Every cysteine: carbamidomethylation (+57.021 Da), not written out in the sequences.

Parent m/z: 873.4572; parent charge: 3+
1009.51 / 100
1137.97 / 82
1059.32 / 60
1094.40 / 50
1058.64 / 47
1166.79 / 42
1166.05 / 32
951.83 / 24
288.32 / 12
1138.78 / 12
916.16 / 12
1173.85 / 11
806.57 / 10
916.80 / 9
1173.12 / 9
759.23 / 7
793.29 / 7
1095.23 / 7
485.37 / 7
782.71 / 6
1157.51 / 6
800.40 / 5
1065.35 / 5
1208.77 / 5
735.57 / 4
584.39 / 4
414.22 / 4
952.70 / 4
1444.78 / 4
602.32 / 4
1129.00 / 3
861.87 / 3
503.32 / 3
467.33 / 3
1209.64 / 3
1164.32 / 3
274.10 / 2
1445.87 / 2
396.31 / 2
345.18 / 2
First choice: SDAASAVDAVFDVVQAELKNKGDIR
Confidence: 0.90
Theoretical neutral mass: 2617.3348 Da; Error: +5.7 ppm; Share of listed intensity explained: 68%; Bonds covered: 11 of 24; From protein: DNA-binding protein HRL53 (P02348); Position in protein: 19-43; Order taken from the database: S1-D2, V10-F11, V13-D23, I24-R25
Identified fragments:
| m/z | ion |
|---|---|
| 288.32 | y2 |
| 735.57 | y13^2+ |
| 793.29 | y14^2+ |
| 916.16 | y16^2+ |
| 951.83 | y17^2+ |
| 1009.51 | y18^2+ |
| 1058.64 | y19^2+ |
| 1094.40 | y20^2+ |
| 1137.97 | y21^2+ |
| 1173.12 | y22^2+ |
| 782.71 | y22^3+ |
| 1208.77 | y23^2+ |
| 806.57 | y23^3+ |
| 274.10 | b3 |
| 345.18 | b4 |
| 503.32 | b6 |
| 602.32 | b7 |
| 1166.05 | b23^2+ |
| 1164.32 | y22-H2O^2+ |
| 414.22 | b5-H2O |
| 584.39 | b7-H2O |

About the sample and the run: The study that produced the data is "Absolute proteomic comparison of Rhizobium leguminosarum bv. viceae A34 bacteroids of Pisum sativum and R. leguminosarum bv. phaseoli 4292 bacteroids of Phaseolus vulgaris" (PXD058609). The sample: material: root nodule bacteroids. Proteolytic enzyme: trypsin. Acquisition details: instrument LTQ Orbitrap, fragmentation CID. Fragment tolerance: 0.5 m/z.